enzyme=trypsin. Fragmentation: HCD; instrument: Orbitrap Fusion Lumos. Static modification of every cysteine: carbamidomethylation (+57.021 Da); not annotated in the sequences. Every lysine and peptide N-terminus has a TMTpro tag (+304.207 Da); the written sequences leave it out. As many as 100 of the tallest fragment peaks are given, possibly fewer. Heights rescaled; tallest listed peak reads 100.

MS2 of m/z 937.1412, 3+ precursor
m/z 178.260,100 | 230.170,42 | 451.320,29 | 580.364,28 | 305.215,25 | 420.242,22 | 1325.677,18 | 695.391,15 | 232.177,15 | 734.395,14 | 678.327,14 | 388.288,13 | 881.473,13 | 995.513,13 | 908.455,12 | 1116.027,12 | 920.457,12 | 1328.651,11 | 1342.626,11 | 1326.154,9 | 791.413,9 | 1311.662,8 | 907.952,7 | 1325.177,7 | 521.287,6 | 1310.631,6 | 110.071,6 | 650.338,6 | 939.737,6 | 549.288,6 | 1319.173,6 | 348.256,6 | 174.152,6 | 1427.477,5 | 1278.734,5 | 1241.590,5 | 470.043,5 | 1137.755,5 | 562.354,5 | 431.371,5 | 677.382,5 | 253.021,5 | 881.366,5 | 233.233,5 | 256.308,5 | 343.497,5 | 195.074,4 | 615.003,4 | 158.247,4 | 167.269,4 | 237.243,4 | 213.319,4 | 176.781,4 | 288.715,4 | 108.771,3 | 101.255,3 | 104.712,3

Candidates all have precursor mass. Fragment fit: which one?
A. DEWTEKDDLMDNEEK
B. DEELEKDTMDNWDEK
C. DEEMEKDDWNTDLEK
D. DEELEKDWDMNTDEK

B; DEELEKDTMDNWDEK.

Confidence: 99%
Ion assignments: y1 = 451.320, y2 = 580.364, y3 = 695.391, y4 = 881.473, y5 = 995.513, y7 = 1241.590, y8 = 1342.626, b1 = 420.242, b2 = 549.288, b3 = 678.327, b4 = 791.413, b5 = 920.457, b7++ = 734.395, b10++ = 907.952, y2-H2O = 562.354, y3-H2O = 677.382, a2 = 521.287, a3 = 650.338, whole tag = 305.215, b10++ isotope = 908.455